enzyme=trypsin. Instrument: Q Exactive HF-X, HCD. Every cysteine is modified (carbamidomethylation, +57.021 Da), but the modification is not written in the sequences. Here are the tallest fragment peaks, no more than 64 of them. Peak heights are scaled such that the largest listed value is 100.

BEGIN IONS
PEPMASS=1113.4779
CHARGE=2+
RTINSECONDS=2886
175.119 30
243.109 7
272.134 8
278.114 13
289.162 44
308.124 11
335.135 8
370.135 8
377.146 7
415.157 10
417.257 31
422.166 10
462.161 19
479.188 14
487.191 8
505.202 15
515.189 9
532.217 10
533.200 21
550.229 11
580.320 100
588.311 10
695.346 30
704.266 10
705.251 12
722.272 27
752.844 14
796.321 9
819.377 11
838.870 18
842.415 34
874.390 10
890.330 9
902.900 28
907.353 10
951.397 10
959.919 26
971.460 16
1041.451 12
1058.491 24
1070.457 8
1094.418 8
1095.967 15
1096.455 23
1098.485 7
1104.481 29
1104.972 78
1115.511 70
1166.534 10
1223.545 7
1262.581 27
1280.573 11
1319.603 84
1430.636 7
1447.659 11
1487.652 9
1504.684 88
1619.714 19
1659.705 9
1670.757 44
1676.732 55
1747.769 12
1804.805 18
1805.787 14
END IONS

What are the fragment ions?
[(175.119, "y1"), (243.109, "int NGA"), (272.134, "y2-17"), (278.114, "int YN"), (289.162, "y2"), (308.124, "b3"), (335.135, "int GYN"), (417.257, "y3"), (422.166, "b4"), (462.161, "b5-17"), (479.188, "b5"), (532.217, "b6-18"), (533.200, "b6-17"), (550.229, "b6"), (580.320, "y4"), (695.346, "y5"), (704.266, "b8-18"), (705.251, "b8-17"), (722.272, "b8"), (752.844, "y13(2+)"), (838.870, "y15(2+)"), (842.415, "y6"), (874.390, "y16(2+)"), (890.330, "b10-17"), (902.900, "y17(2+)"), (907.353, "b10"), (951.397, "y18-17(2+)"), (959.919, "y18(2+)"), (971.460, "y7"), (1041.451, "y19(2+)"), (1058.491, "y8"), (1094.418, "b12-17"), (1098.485, "y9-17"), (1104.481, "precursor-18(2+)"), (1104.972, "precursor-17(2+)"), (1115.511, "y9"), (1262.581, "y10"), (1319.603, "y11"), (1430.636, "y12-17"), (1447.659, "y12"), (1487.652, "y13-17"), (1504.684, "y13"), (1619.714, "y14"), (1659.705, "y15-17"), (1676.732, "y15"), (1747.769, "y16")]

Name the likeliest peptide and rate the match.
1. SGYNGAGDGQGFGSEFDYKNR (confident)

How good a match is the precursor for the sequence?
theoretical_mz=1113.4778; error=+0.1 ppm.